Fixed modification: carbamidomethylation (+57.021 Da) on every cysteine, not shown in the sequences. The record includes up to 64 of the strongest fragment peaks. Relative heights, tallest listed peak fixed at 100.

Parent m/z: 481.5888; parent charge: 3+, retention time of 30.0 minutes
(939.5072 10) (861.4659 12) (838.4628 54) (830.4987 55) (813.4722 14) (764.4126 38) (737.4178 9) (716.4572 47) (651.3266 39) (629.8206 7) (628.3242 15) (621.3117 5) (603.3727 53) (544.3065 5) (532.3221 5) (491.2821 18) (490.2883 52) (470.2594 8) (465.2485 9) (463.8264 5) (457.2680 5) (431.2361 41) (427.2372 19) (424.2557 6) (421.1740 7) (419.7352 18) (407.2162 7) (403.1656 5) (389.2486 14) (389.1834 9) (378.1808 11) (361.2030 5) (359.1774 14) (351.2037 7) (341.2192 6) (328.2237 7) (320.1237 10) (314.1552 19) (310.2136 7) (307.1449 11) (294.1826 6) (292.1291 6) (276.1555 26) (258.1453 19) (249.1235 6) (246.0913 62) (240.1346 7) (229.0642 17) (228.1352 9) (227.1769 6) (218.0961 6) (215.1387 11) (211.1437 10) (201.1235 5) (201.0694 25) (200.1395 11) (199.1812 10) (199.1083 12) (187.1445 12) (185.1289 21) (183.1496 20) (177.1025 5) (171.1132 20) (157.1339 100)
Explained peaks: a2 (157.1339), b2 (185.1289), y2 (307.1449), internal N(+0.98)GF (320.1237), y3 (378.1808), y7++ (419.7352), internal N(+0.98)GFT (421.1740), y8++ (470.2594), internal PLHIA (532.3221), y11-NH3++ (621.3117), y5 (628.3242), y11++ (629.8206), y7 (838.4628), y8 (939.5072)
Best match: ALN(+0.98)GFTPLHIACK, 0.95
Precursor mass error: +4.0 ppm; Bond coverage: 6 of 12

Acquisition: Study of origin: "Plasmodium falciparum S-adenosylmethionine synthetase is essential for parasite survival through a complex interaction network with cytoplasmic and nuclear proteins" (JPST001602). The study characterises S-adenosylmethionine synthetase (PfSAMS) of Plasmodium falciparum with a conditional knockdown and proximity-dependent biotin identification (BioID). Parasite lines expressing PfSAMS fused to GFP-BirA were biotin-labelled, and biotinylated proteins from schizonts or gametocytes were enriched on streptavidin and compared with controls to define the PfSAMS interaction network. Conditions of this sample: organism: Plasmodium falciparum; strain: NF54; extract: streptavidin pull-down of biotinylated proteins; method: nanoLC-MS/MS Orbitrap Exploris 480 DDA positive mode. The digesting enzyme was trypsin. Ion dissociation was performed by HCD.